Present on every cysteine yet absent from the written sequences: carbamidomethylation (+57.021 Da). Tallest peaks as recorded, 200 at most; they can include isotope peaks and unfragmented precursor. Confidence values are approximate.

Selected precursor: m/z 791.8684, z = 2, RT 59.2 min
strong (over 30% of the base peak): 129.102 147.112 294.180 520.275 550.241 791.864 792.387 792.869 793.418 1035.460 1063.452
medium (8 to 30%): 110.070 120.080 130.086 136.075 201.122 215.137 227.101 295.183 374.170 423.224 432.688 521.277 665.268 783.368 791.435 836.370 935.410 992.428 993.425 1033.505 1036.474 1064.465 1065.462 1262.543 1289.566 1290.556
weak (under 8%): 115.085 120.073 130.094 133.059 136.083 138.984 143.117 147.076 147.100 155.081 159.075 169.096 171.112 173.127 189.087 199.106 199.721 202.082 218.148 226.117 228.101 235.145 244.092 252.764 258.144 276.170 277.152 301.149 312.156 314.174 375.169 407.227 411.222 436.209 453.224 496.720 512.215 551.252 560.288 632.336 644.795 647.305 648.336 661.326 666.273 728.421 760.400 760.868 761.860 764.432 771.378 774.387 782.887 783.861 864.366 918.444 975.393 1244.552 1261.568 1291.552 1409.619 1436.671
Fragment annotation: 147.112 is y1 +K | 294.180 is y2 +F | 423.224 is y3 +E | 520.275 is y4 +P | 648.336 is y6 +GA | 1033.505 is y10 | 550.241 is b4 | 665.268 is b5 +D | 864.366 is b7 +QA | 432.688 is b7²⁺ | 935.410 is b8 +A | 992.428 is b9 +G | 496.720 is b9²⁺ | 1063.452 is b10 +A | 1289.566 is b12 +PE | 129.102 is y1-H2O | 130.086 is y1-NH3 | 276.170 is y2-H2O | 277.152 is y2-NH3 | 1261.568 is y12-H2O | 1262.543 is y12-NH3 | 1409.619 is y13-NH3 | 975.393 is b9-NH3 | 407.227 is a3 | 836.370 is a7 | 783.368 is precursor-NH3²⁺ | 169.096 is internal AP | 199.106 is internal PE-CO | 226.117 is internal GAP | 227.101 is internal PE | 244.092 is internal DQ | 374.170 is internal PEF | 120.080 is immonium F | 295.183 is y2 isotope | 521.277 is y4 isotope | 666.273 is b5 isotope | 993.425 is b9 isotope | 1064.465 is b10 isotope | 1065.462 is b10 2nd isotope
Peptide candidates:
1. RFMDDQAAGAPEFK [high, 99%]
Mods: none
Precursor error: -1.5 ppm
Matched intensity: 50%

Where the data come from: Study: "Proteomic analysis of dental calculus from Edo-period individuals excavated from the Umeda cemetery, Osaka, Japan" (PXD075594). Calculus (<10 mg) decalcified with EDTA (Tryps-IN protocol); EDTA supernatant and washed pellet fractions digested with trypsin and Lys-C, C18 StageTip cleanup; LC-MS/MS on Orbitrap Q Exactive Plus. The sample: organism: Homo sapiens; material: dental calculus (archaeological). Protease: trypsin. Data were collected with HCD fragmentation on Q Exactive Plus.